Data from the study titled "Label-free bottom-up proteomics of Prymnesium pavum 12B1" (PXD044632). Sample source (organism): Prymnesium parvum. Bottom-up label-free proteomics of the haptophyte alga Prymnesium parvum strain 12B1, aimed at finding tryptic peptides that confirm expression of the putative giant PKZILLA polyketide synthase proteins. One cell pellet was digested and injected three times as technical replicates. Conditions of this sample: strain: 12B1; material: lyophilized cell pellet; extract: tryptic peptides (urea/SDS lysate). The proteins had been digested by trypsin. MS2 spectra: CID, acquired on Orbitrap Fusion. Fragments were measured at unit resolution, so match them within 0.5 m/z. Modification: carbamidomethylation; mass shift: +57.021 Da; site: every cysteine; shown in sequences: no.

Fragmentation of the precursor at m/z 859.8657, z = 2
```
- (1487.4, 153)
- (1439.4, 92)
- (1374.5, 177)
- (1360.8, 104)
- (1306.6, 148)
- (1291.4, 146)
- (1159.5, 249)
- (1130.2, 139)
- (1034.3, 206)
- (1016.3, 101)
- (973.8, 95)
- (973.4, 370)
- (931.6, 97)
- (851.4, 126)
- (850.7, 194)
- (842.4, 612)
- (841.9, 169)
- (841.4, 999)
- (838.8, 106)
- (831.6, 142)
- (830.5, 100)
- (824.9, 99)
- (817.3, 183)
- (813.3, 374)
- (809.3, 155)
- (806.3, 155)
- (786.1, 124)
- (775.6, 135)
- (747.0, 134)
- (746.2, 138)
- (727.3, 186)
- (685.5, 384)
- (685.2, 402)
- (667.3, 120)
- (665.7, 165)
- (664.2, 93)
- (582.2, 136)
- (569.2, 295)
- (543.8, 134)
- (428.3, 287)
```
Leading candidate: DQTSQWCQPCPVGR
Estimated probability: 99%
Elemental formula: C70H107N23O24S2
Theoretical neutral mass: 1717.7301 Da
Error: -7.7 ppm
Intensity explained: 35%
Source protein: Receptor ligand binding region domain-containing protein (AB1Y20_006043, A0AB34J1F1)
Order taken from the database: D1-T3, S4-Q5, P9-C10, P11-V12, G13-R14
Matched peaks: 428.3 -> y4, 667.3 -> y6-H2O, 685.2 -> y6, 746.2 -> b6, 813.3 -> y7, 850.7 -> p-H2O++, 973.4 -> y8, 1016.3 -> b8-H2O, 1034.3 -> b8, 1159.5 -> y9, 1291.4 -> b10, 1374.5 -> y11, 1487.4 -> b12